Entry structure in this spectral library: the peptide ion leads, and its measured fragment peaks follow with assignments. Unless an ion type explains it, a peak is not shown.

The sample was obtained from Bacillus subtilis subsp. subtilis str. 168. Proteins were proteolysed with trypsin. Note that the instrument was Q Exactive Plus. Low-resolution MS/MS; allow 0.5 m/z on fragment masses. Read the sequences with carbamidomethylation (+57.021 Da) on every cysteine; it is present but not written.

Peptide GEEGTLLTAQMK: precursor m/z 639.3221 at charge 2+
187.0(0.05) [b2+]
278.1(0.11) [y2+]
298.1(0.02) [b3-H2O+]
316.1(0.07) [b3+]
355.1(0.02) [b4-H2O+]
388.2(0.06) [y3-H2O+]
406.2(0.26) [y3+]
456.1(0.09) [b5-H2O+]
474.2(0.07) [b5+]
477.2(0.53) [y4+]
537.3(0.19) [y10-H2O++]
546.3(0.24) [y10++]
569.3(0.37) [b6-H2O+]
578.3(0.96) [y5+]
579.4(0.06) [y5+ iso1]
587.2(0.31) [b6+]
682.4(0.44) [b7-H2O+]
691.4(1.00) [y6+]
692.4(0.08) [y6+ iso1]
700.3(0.32) [b7+]
701.2(0.04) [b7+ iso1]
783.4(0.24) [b8-H2O+]
804.5(0.45) [y7+]
854.4(0.21) [b9-H2O+]
872.4(0.24) [b9+]
873.4(0.02) [b9+ iso1]
905.4(0.09) [y8+]
944.5(0.14) [y9-H2O+]
962.5(0.30) [y9+]
963.5(0.03) [y9+ iso1]
1000.6(0.11) [b10+]
1001.5(0.02) [b10+ iso1]
1091.6(0.08) [y10+]
1113.4(0.07) [b11-H2O+]
1131.5(0.12) [b11+]
Confidence in the match: secure

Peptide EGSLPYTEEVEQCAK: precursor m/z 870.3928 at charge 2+
256.1(0.03) [b3-H2O+]
274.0(0.04) [b3+]
359.2(0.06) [a4+]
378.3(0.07) [y3+]
489.4(0.07) [y4-NH3+]
506.4(0.08) [y4+]
635.4(0.25) [y5+]
636.6(0.05) [y5+ iso1]
668.5(0.29) [y11-H2O++]
677.5(0.91) [y11++]
730.3(0.06) [b7-H2O+]
734.1(0.28) [y12++]
845.4(0.05) [y7-H2O+]
988.4(0.05) [b9-H2O+]
992.5(0.13) [y8+]
993.5(0.07) [y8+ iso1]
1093.5(0.28) [y9+]
1094.5(0.12) [y9+ iso1]
1216.5(0.07) [b11-H2O+]
1256.4(0.11) [y10+]
1257.5(0.04) [y10+ iso1]
1335.7(0.05) [y11-H2O+]
1353.6(1.00) [y11+]
1354.5(0.60) [y11+ iso1]
1505.6(0.03) [b13-NH3+]
Confidence in the match: secure